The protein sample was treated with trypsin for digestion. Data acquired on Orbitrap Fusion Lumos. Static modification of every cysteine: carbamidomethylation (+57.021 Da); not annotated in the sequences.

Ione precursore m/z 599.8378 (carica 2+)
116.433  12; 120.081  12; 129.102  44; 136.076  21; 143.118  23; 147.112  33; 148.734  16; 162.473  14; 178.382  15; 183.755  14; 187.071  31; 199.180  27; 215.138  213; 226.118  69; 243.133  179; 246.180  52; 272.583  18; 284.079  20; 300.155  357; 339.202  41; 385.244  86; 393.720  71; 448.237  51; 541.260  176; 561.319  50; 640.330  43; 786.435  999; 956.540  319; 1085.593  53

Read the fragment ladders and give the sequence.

Neutral mass 1197.661 Da (precursor m/z 599.8378, 2+).

The y series is read from the C-terminus and starts from water plus a proton (19.018):
y1 147.112: +128.094 = K
y2 246.180: +99.068 = V
y4 448.237: +202.057 = possibly D + S (order not shown)
y5 561.319: +113.082 = L/I
y7 786.435: +225.116 = possibly P + Q (order not shown)
y9 956.540: +170.105 = possibly A + V, or G + L/I (order not shown)
y10 1085.593: +129.053 = E
Between the last y ion and the whole peptide (MH+): 113.08 = L/I

Here is the b series, read from the N-terminus and starting from a proton (1.007):
b2 243.133: +242.126 = possibly E + L/I, or K + N (order not shown)
b3 300.155: +57.022 = G

Between the cleavages of b 300.155 and y 786.435, by the precursor mass: 113.09 = L/I

Putting the steps together: LEGL<gap 225.116>L<gap 202.057>VK. This is not a full sequence. Mass does not tell L from I, so L stands for either.

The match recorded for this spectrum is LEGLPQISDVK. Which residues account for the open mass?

- PQ: calculated 225.111, observed 225.116
- SD: calculated 202.059, observed 202.057
The whole peptide comes to 1197.661 Da, against 1197.661 measured.

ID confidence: 0.99
Peak annotations: 147.112 = y1, 246.180 = y2, 448.237 = y4, 561.319 = y5, 786.435 = y7, 393.720 = y7^2, 956.540 = y9, 1085.593 = y10, 243.133 = b2, 300.155 = b3, 129.102 = y1-H2O, 215.138 = a2, 187.071 = int. EG, 226.118 = int. PQ, 339.202 = int. LPQ, 541.260 = int. PQISD, 640.330 = int. PQISDV